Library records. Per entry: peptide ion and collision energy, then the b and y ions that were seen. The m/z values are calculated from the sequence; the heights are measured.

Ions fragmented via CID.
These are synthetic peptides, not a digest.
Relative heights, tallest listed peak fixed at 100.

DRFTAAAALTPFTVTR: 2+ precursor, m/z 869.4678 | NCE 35
1) [272.14, 3] <b2>
2) [276.17, 2] <y2>
3) [375.24, 1] <y3>
4) [419.20, 1] <b3>
5) [459.25, 2] <b9(2+)>
6) [476.28, 4] <y4>
7) [503.29, 1] <y9(2+)>
8) [509.77, 3] <b10(2+)>
9) [520.25, 4] <b4>
10) [538.81, 1] <y10(2+)>
11) [558.30, 1] <b11(2+)>
12) [574.33, 2] <y11(2+)>
13) [591.29, 3] <b5>
14) [623.35, 3] <y5>
15) [660.37, 3] <y13(2+)>
16) [662.33, 4] <b6>
17) [682.35, 3] <b13(2+)>
18) [720.40, 9] <y6>
19) [733.36, 4] <b7>
20) [733.90, 4] <y14(2+)>
21) [804.40, 15] <b8>
22) [811.95, 100] <y15(2+)>
23) [821.45, 12] <y7>
24) [917.48, 5] <b9>
25) [934.54, 10] <y8>
26) [1005.57, 11] <y9>
27) [1018.53, 12] <b10>
28) [1076.61, 14] <y10>
29) [1115.58, 4] <b11>
30) [1147.65, 9] <y11>
31) [1218.68, 3] <y12>
32) [1262.65, 4] <b12>
33) [1319.73, 4] <y13>
34) [1363.70, 2] <b13>
35) [1462.77, 2] <b14>
36) [1466.80, 8] <y14>
37) [1563.82, 8] <b15>

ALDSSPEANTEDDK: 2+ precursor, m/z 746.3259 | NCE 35
1) [262.14, 2] <y2>
2) [300.16, 6] <b3>
3) [377.17, 3] <y3>
4) [387.19, 3] <b4>
5) [396.67, 1] <y7(2+)>
6) [461.19, 1] <y8(2+)>
7) [474.22, 16] <b5>
8) [506.21, 2] <y4>
9) [509.72, 6] <y9(2+)>
10) [553.24, 3] <y10(2+)>
11) [571.27, 1] <b6>
12) [596.75, 1] <y11(2+)>
13) [607.26, 6] <y5>
14) [654.27, 9] <y12(2+)>
15) [700.31, 3] <b7>
16) [710.81, 2] <y13(2+)>
17) [721.30, 9] <y6>
18) [771.35, 3] <b8>
19) [792.34, 7] <y7>
20) [885.39, 3] <b9>
21) [921.38, 3] <y8>
22) [986.44, 2] <b10>
23) [1018.43, 100] <y9>
24) [1105.46, 13] <y10>
25) [1115.49, 3] <b11>
26) [1192.50, 8] <y11>
27) [1230.51, 3] <b12>
28) [1307.52, 9] <y12>
29) [1345.54, 1] <b13>

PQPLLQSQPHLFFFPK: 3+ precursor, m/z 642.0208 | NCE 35
1) [226.12, 8] <b2>
2) [244.17, 1] <y2>
3) [323.17, 1] <b3>
4) [343.19, 1] <y5(2+)>
5) [391.23, 1] <y3>
6) [436.26, 1] <b4>
7) [468.26, 1] <y7(2+)>
8) [516.79, 2] <y8(2+)>
9) [538.30, 1] <y4>
10) [549.34, 1] <b5>
11) [563.80, 1] <b10(2+)>
12) [620.35, 1] <b11(2+)>
13) [624.33, 1] <y10(2+)>
14) [677.40, 1] <b6>
15) [685.37, 1] <y5>
16) [688.36, 1] <y11(2+)>
17) [693.88, 1] <b12(2+)>
18) [744.90, 3] <y12(2+)>
19) [764.43, 1] <b7>
20) [767.41, 1] <b13(2+)>
21) [798.45, 1] <y6>
22) [801.45, 1] <y13(2+)>
23) [840.95, 3] <b14(2+)>
24) [849.97, 100] <y14(2+)>
25) [889.47, 1] <b15(2+)>
26) [892.49, 1] <b8>
27) [914.00, 1] <y15(2+)>
28) [935.51, 1] <y7>
29) [989.54, 1] <b9>
30) [1032.57, 3] <y8>
31) [1160.63, 1] <y9>
32) [1247.66, 1] <y10>
33) [1375.72, 1] <y11>
34) [1488.80, 1] <y12>

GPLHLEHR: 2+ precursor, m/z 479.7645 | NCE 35
1) [155.08, 3] <b2>
2) [175.12, 17] <y1>
3) [203.12, 1] <b4(2+)>
4) [268.17, 8] <b3>
5) [312.18, 57] <y2>
6) [324.18, 2] <b6(2+)>
7) [346.19, 82] <y5(2+)>
8) [402.73, 17] <y6(2+)>
9) [405.22, 27] <b4>
10) [441.22, 55] <y3>
11) [451.25, 100] <y7(2+)>
12) [518.31, 27] <b5>
13) [554.30, 48] <y4>
14) [647.35, 31] <b6>
15) [691.36, 47] <y5>
16) [784.41, 19] <b7>
17) [804.45, 16] <y6>
18) [901.50, 1] <y7>

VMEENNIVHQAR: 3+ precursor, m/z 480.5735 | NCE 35
1) [175.12, 1] <y1>
2) [231.12, 6] <b2>
3) [246.16, 1] <y2>
4) [256.14, 1] <y4(2+)>
5) [305.67, 1] <y5(2+)>
6) [360.16, 1] <b3>
7) [362.22, 1] <y6(2+)>
8) [374.21, 1] <y3>
9) [419.24, 1] <y7(2+)>
10) [489.20, 1] <b4>
11) [511.27, 2] <y4>
12) [533.75, 1] <b9(2+)>
13) [540.78, 8] <y9(2+)>
14) [597.78, 1] <b10(2+)>
15) [603.24, 1] <b5>
16) [605.30, 100] <y10(2+)>
17) [610.34, 2] <y5>
18) [670.82, 22] <y11(2+)>
19) [717.29, 1] <b6>
20) [723.43, 1] <y6>
21) [830.37, 1] <b7>
22) [837.47, 1] <y7>
23) [929.44, 1] <b8>
24) [951.51, 1] <y8>